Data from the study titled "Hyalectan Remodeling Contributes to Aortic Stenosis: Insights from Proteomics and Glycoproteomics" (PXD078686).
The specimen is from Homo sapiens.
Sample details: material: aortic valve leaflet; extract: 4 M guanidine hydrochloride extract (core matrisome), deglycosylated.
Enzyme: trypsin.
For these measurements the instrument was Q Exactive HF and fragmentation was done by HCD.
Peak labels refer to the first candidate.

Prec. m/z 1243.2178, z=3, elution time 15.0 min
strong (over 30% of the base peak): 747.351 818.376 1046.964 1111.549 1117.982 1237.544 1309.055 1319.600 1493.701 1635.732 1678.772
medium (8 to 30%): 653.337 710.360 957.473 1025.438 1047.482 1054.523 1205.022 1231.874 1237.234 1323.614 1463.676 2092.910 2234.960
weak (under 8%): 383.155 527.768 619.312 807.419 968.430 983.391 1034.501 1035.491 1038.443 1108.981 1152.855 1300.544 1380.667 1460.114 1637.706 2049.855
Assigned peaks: no assignments
Candidates: unknown
Precursor neutral mass: 3726.632 Da